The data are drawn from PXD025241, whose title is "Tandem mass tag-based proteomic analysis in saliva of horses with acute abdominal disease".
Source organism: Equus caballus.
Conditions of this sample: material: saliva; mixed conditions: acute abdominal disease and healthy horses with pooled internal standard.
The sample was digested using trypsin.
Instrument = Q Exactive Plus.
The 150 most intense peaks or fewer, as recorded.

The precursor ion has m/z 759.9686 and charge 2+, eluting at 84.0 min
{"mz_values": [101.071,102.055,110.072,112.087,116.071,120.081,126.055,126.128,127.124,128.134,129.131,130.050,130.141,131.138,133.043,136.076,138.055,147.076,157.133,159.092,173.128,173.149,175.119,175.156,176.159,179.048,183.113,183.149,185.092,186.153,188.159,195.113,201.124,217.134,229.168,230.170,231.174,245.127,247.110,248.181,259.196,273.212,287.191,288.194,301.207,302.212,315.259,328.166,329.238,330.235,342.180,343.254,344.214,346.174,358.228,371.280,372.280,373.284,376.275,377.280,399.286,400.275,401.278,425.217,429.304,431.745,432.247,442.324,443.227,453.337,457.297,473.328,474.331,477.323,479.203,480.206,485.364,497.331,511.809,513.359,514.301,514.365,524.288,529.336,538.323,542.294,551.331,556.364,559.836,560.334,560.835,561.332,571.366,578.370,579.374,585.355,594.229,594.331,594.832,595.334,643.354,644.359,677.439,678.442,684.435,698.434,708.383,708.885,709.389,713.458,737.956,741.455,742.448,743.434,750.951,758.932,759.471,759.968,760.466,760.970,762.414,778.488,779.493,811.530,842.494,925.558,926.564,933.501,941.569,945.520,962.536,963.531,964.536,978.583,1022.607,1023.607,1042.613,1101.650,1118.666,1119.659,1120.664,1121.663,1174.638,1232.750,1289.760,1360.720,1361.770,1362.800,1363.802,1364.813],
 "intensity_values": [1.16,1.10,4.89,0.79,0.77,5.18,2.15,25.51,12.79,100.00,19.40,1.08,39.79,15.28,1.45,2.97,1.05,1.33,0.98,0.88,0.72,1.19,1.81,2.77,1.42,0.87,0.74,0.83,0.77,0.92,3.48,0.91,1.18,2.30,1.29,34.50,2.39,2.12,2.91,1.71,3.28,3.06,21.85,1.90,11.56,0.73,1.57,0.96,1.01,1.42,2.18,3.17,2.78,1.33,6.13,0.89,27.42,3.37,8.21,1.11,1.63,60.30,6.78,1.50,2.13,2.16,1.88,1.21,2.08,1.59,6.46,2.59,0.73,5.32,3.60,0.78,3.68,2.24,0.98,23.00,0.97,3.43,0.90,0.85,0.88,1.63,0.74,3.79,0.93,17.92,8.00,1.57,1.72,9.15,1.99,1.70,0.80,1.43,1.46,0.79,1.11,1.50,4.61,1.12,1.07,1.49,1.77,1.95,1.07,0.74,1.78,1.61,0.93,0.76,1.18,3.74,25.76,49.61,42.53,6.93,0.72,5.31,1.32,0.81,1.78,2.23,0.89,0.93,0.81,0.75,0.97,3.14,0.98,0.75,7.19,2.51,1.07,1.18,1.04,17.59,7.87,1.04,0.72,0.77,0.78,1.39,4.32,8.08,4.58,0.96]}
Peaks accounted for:
* 128.134 = tag reporter
* 400.275 = b2
* 759.968 = prec^2+
* 760.466 = prec^2+ M+1
* 130.141 = tag reporter
* 230.170 = cleaved tag
* 372.280 = a2
* 126.128 = tag reporter
* 287.191 = b1
* 129.131 = tag reporter
* 560.334 = y8^2+
* 1119.659 = y8
* 131.138 = tag reporter
* 127.124 = tag reporter
* 578.370 = y3
* 376.275 = y1
* 560.835 = y8^2+ M+1
* 1120.664 = y8 M+1
* 1022.607 = y7
* 760.970 = prec^2+ M+2
* 401.278 = b2 M+1
* 477.323 = y2
* 778.488 = y5
* 120.081 = imm. F
* 677.439 = y4
* 373.284 = a2 M+1
* 259.196 = a1
* 1023.607 = y7 M+1
* 231.174 = cleaved tag M+1
* 217.134 = internal PF-CO
* 497.331 = b3
* 925.558 = y6
* 342.180 = internal PPF
* 245.127 = internal PF
* 443.227 = internal PPFT
* 579.374 = y3 M+1
* 288.194 = b1 M+1
* 842.494 = b6
* 542.294 = internal PPFTV
* 741.455 = b5
* 561.332 = y8^2+ M+2
* 346.174 = internal PFT
* 779.493 = y5 M+1
* 201.124 = internal TV
* 1101.650 = y8-H2O
* 678.442 = y4 M+1
* 377.280 = y1 M+1
* 1042.613 = b8
* 1121.663 = y8 M+2
* 511.809 = y7^2+
* 328.166 = internal PFT-H2O
* 195.113 = internal PP
* 926.564 = y6 M+1
* 941.569 = b7
* 1232.750 = y9
* 551.331 = y8-H2O^2+
* 183.113 = internal TV-H2O
* 713.458 = a5
* 173.128 = internal TV-CO
Possible sequences: {"[+229.1629]-GLPPFTVTTK[+229.1629]": "99%"}
PTMs: a TMT 6/10/11-plex tag on the N-terminus and a TMT 6/10/11-plex tag on K10; Elemental formula: C66[13C]8H121N13[15N]2O18; Precursor error: +0.2 ppm; Explained intensity: 74%; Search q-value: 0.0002; Source protein: Fc gamma binding protein (FCGBP, A0A3Q2I7S8); Cleavage: one end was not made by the enzyme